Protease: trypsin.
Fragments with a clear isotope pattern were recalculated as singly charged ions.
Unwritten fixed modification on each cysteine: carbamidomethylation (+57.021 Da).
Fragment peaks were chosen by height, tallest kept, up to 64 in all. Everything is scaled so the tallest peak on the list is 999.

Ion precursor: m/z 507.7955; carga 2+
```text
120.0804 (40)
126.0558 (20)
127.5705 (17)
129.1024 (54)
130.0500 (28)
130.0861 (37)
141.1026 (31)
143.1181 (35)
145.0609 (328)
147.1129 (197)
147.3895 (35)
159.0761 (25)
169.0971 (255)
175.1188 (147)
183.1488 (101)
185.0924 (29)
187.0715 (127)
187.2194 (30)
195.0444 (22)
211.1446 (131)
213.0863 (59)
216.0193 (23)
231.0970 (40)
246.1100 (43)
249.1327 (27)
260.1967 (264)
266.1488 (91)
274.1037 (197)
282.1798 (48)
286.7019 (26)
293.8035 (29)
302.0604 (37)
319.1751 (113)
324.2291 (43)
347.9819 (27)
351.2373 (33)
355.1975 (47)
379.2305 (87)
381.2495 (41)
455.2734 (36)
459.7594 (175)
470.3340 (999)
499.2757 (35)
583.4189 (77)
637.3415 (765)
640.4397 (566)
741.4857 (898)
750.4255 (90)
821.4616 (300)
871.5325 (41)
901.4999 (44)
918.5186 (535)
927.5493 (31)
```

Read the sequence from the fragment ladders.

The uncharged mass of the precursor at m/z 507.7955 (2+) is 1013.576 Da.

y series, read from the C-terminus, beginning at water plus a proton (19.018):
y1 147.1129: +128.0951 = K
y2 260.1967: +113.0838 = L/I
y4 470.3340: +210.1373 = a gap that may be L/I + P (this step gives no order)
y5 583.4189: +113.0849 = L/I
y6 640.4397: +57.0208 = G
y7 741.4857: +101.0460 = T
y(n) 927.5493: +186.0636 = a gap that may be W, or A + D, or E + G (this step gives no order)
Delta (MH+ - last y): 87.03 = S

b series read N-terminus first; origin at a proton (1.007):
b2 145.0609: +144.0536 = a gap that may be G + S (this step gives no order)
b3 274.1037: +129.0428 = E

Given the precursor mass, the b ion at 145.0609 and the y ion at 927.5493 break bonds that are 57.02 apart: G

That gives SGETGL[210.1373]LK; these steps do not settle the rest. Any L could be I.

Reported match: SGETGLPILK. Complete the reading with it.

210.1373 = PI (calculated 210.137)
Peptide mass: 1013.576 Da (calculated).

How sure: almost certain
What each peak is:
| m/z | ion |
|---|---|
| 470.3340 | y4 |
| 741.4857 | y7 |
| 640.4397 | y6 |
| 145.0609 | b2 |
| 260.1967 | y2 |
| 274.1037 | b3 |
| 147.1129 | y1 |
| 211.1446 | internal-LP |
| 187.0715 | internal-GE |
| 183.1488 | internal-LP-CO |
| 583.4189 | y5 |
| 213.0863 | internal-ET-H2O |
| 129.1024 | y1-H2O |
| 324.2291 | internal-LPI |
| 246.1100 | a3 |
| 381.2495 | internal-GLPI |
| 231.0970 | internal-ET |
| 130.0861 | y1-NH3 |
| 455.2734 | y9-H2O^2 |
| 927.5493 | y9 |
| 159.0761 | internal-TG |